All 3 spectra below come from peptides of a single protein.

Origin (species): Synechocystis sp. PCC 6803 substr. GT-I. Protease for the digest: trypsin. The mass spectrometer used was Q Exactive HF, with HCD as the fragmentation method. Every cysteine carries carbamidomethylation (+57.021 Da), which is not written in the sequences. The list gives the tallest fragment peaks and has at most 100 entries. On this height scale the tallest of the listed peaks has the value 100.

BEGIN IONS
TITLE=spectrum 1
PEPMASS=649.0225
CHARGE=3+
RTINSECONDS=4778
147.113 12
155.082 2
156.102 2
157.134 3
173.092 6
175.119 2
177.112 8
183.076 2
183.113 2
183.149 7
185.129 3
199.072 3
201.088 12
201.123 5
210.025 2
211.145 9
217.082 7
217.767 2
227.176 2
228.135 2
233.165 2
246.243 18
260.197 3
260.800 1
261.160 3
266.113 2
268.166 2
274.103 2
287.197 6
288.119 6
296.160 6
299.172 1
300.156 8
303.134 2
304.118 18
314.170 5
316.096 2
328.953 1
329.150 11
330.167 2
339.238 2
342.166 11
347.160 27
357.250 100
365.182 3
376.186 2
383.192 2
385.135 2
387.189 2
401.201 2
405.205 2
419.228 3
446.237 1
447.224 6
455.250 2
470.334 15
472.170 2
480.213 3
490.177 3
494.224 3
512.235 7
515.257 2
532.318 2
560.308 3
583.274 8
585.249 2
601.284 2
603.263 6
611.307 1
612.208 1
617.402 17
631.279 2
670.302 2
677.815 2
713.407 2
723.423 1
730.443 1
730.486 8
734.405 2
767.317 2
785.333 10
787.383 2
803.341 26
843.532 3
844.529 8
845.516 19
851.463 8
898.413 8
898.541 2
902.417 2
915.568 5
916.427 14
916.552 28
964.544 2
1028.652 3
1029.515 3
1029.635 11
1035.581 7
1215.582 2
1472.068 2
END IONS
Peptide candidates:
  EALSEASDIIAN[Deamidated]LFIPLK | very strong, 98%
Assigned peaks: 147.11 [y(1)], 157.13 [int AL-CO], 173.09 [a(2)], 183.08 [b(2)-H2O], 183.11 [int LS-H2O], 183.15 [int IP-CO], 185.13 [int AL], 199.07 [int SE-H2O], 201.09 [b(2)], 201.12 [int LS], 211.15 [int IP], 217.08 [int SE], 227.18 [int II], 233.17 [int LF-CO], 260.20 [y(2)], 261.16 [int LF], 274.10 [int ASD], 288.12 [int SEA], 296.16 [b(3)-H2O], 300.16 [int IAN[Deamidated]], 314.17 [b(3)], 330.17 [int LSE], 339.24 [y(3)-H2O], 357.25 [y(3)], 376.19 [int N[Deamidated]LF], 383.19 [b(4)-H2O], 387.19 [int ASDI], 401.20 [b(4)], 447.22 [int AN[Deamidated]LF], 470.33 [y(4)], 512.24 [b(5)-H2O], 583.27 [b(6)-H2O], 601.28 [b(6)], 617.40 [y(5)], 670.30 [b(7)-H2O], 730.49 [y(6)], 785.33 [b(8)-H2O], 803.34 [b(8)], 845.52 [y(7)], 898.41 [b(9)-H2O], 916.43 [b(9)], 916.55 [y(8)], 1029.52 [b(10)], 1029.64 [y(9)], 1215.58 [b(12)]

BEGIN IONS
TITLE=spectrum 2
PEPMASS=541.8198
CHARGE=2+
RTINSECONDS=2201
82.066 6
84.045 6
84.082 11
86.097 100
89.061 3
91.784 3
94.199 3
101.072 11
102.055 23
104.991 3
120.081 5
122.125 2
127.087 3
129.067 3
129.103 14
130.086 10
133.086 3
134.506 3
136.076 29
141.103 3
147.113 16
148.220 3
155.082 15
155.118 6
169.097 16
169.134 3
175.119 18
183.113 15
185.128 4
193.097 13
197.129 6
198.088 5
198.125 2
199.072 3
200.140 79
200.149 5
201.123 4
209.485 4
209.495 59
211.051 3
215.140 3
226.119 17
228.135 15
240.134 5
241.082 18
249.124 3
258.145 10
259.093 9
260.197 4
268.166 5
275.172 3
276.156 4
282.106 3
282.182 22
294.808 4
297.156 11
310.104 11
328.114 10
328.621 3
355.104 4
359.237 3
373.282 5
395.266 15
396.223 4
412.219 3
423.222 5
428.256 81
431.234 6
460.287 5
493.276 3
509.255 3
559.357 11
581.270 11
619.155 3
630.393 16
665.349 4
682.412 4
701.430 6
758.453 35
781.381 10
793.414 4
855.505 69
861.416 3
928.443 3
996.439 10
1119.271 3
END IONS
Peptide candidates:
  NLPGAAVTAIR | very strong, 99%
Assigned peaks: 86.10 [imm. L/I], 101.07 [int GA-CO], 127.09 [int PG-CO], 129.07 [int GA], 155.08 [int PG], 175.12 [y(1)], 183.11 [int VT-H2O], 185.13 [int AI], 200.14 [a(2)], 201.12 [int VT], 226.12 [int PGA], 228.14 [b(2)], 268.17 [int LPG], 297.16 [int PGAA], 359.24 [y(3)], 396.22 [int PGAAV], 428.26 [y(9)²⁺], 460.29 [y(4)], 559.36 [y(5)], 630.39 [y(6)], 701.43 [y(7)], 758.45 [y(8)], 855.51 [y(9)]

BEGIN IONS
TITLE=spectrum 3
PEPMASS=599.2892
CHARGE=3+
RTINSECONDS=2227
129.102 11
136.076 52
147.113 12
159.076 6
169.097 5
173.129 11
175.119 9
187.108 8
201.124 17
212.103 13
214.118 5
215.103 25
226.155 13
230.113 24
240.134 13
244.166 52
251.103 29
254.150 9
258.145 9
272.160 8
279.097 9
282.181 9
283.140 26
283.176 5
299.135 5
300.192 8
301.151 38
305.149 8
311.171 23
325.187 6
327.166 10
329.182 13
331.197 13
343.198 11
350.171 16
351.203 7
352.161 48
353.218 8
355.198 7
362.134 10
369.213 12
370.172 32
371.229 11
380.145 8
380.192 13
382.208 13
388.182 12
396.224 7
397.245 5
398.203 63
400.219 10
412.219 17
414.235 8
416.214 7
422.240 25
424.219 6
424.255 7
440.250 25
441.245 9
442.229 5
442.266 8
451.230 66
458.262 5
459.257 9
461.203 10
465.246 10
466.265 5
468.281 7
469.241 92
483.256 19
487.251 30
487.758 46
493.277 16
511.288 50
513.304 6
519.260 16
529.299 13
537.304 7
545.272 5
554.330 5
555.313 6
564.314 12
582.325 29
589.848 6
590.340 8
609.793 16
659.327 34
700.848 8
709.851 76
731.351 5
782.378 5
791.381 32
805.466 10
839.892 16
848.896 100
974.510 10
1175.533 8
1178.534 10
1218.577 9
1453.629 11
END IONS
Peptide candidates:
  VN[Deamidated]YTVEDIRADGMSPK | very strong, 99%
Assigned peaks: 129.10 [y(1)-H2O], 136.08 [imm. Y], 147.11 [y(1)], 187.11 [a(2)], 215.10 [b(2)], 226.16 [y(2)-H2O], 244.17 [y(2)], 331.20 [y(3)], 350.17 [a(3)], 362.13 [int N[Deamidated]YT-H2O], 380.15 [int N[Deamidated]YT], 461.20 [b(4)-H2O], 487.76 [y(9)²⁺], 519.26 [y(5)], 545.27 [y(10)²⁺], 609.79 [y(11)²⁺], 659.33 [y(12)²⁺], 700.85 [y(13)-H2O²⁺], 709.85 [y(13)²⁺], 782.38 [y(14)-H2O²⁺], 791.38 [y(14)²⁺], 839.89 [y(15)-H2O²⁺], 848.90 [y(15)²⁺], 974.51 [y(9)], 1218.58 [y(11)]

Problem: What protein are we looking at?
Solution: DNA-directed RNA polymerase subunit alpha (rpoA, P73297).

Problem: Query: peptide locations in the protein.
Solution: NLPGAAVTAIR (47-57), VNYTVEDIRADGMSPK (176-191), EALSEASDIIANLFIPLK (208-225).

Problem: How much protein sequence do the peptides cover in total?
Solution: Sequence coverage is 14% (45 of 314 residues).